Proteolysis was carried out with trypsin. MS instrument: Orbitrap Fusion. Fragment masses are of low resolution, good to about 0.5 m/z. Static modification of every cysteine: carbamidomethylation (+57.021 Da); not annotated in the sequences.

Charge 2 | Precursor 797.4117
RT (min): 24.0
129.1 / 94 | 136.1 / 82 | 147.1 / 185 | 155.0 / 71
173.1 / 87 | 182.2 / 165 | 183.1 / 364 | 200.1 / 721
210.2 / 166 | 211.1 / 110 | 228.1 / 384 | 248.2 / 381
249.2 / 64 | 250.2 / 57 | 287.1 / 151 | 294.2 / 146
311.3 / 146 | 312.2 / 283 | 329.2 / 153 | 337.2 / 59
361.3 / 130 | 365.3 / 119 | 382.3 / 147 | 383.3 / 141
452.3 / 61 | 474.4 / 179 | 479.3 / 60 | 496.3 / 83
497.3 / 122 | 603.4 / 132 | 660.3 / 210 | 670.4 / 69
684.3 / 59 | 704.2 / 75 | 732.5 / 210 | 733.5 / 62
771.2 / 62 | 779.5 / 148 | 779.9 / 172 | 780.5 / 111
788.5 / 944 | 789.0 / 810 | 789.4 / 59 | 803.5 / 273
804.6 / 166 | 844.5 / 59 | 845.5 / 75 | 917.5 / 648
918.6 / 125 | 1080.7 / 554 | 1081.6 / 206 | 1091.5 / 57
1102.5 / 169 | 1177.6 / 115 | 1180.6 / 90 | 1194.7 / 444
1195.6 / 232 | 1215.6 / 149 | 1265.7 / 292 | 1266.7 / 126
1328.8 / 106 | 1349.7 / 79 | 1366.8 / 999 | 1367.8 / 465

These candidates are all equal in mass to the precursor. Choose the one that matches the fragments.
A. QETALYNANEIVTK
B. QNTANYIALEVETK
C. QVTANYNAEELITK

Candidate C.

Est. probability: 0.99
Ions assigned: 147.1 -> y1, 248.2 -> y2, 361.3 -> y3, 474.4 -> y4, 603.4 -> y5, 732.5 -> y6, 803.5 -> y7, 917.5 -> y8, 1080.7 -> y9, 1194.7 -> y10, 1265.7 -> y11, 1366.8 -> y12, 684.3 -> y12++, 228.1 -> b2, 329.2 -> b3, 129.1 -> y1-H2O, 1177.6 -> y10-NH3, 1349.7 -> y12-NH3, 210.2 -> b2-H2O, 311.3 -> b3-H2O, 312.2 -> b3-NH3, 382.3 -> b4-H2O, 496.3 -> b5-H2O, 497.3 -> b5-NH3, 660.3 -> b6-NH3, 844.5 -> b8-H2O, 845.5 -> b8-NH3, 1102.5 -> b10-H2O, 1215.6 -> b11-H2O, 1328.8 -> b12-H2O, 200.1 -> a2, 788.5 -> parent-H2O++, 136.1 -> Imm-Y, 804.6 -> y7 isotope, 918.6 -> y8 isotope, 1081.6 -> y9 isotope, 1195.6 -> y10 isotope, 1266.7 -> y11 isotope, 1367.8 -> y12 isotope